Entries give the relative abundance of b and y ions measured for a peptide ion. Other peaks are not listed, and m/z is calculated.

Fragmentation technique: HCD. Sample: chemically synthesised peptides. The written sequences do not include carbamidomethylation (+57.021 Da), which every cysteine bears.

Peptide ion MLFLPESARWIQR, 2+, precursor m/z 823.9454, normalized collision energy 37
175.119	35	y1
245.132	100	b2
303.178	4	y2
392.200	55	b3
415.243	2	y6^2
416.262	3	y3
458.759	16	y7^2
505.284	3	b4
571.807	20	y9^2
602.341	10	y4
628.349	11	y10^2
701.883	14	y11^2
758.442	8	y5
916.511	4	y7
1045.554	6	y8
1142.607	26	y9
1255.691	3	y10
1344.713	3	b11
1402.759	2	y11
1472.772	5	b12

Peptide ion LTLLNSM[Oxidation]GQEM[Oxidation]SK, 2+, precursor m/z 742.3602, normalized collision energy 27
147.113	4	y1
215.139	30	b2
234.145	13	y2
328.223	37	b3
381.180	13	y3
441.307	14	b4
465.189	2	y8^2
510.223	14	y4
522.210	10	y9^2
555.350	8	b5
578.752	20	y10^2
635.294	37	y11^2
638.281	4	y5
642.382	4	b6
685.818	9	y12^2
695.303	34	y6
789.417	2	b7
842.338	23	y7
929.370	48	y8
974.498	1	b9
1043.413	100	y9
1156.497	41	y10
1250.576	2	b11
1269.581	16	y11

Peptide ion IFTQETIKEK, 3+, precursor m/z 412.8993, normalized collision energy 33
147.113	51	y1
261.160	13	b2
276.155	34	y2
309.695	5	y5^2
362.207	4	b3
404.250	80	y3
438.245	6	y7^2
488.769	37	y8^2
517.334	32	y4
562.303	10	y9^2
618.382	55	y5
747.425	100	y6
875.483	40	y7
976.531	22	y8

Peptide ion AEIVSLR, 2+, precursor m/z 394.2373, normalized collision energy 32
175.119	50	y1
201.087	46	b2
288.203	7	y2
314.171	3	b3
375.235	54	y3
474.303	85	y4
587.388	100	y5
716.430	7	y6

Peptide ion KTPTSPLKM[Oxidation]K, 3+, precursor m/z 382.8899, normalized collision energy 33
147.113	100	y1
230.150	40	b2
258.145	13	b5^2
294.148	60	y2
316.694	40	y5^2
360.210	20	y6^2
422.243	33	y3
427.261	27	b8^2
459.260	60	y8^2
515.282	13	b5
535.327	27	y4
632.380	73	y5
719.412	47	y6
820.460	40	y7

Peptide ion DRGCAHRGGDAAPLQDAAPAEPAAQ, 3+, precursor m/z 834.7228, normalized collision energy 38
147.076	51	y1
218.114	45	y2
272.135	5	b2
289.151	6	y3
329.157	1	b3
386.203	49	y4
427.196	2	b7^2
484.217	9	b9^2
489.187	2	b4
541.731	52	b10^2
577.249	7	b11^2
612.768	38	b12^2
661.294	3	b13^2
683.336	4	y7
697.283	4	b6
717.836	14	b14^2
781.866	21	b15^2
839.379	100	b16^2
853.385	4	b7
874.898	23	b17^2
910.406	24	b8
958.943	3	b19^2
967.427	3	b9
971.972	1	y20^2
994.461	5	b20^2
1058.983	10	b21^2
1082.454	5	b10
1107.509	2	b22^2
1143.027	2	b23^2

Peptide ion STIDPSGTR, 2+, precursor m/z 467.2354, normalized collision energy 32
175.119	3	y1
189.087	15	b2
259.140	11	y5^2
333.188	2	y3
417.198	2	b4
420.220	5	y4
517.273	100	y5
632.300	24	y6
745.384	14	y7

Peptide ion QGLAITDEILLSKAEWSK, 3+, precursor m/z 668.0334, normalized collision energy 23
186.087	5	b2
299.171	10	b3
370.208	2	b4
652.366	2	y11^2
709.880	10	y12^2
760.404	100	y13^2
816.946	38	y14^2
835.431	5	y7
852.464	30	y15^2
909.006	8	y16^2
937.517	5	y17^2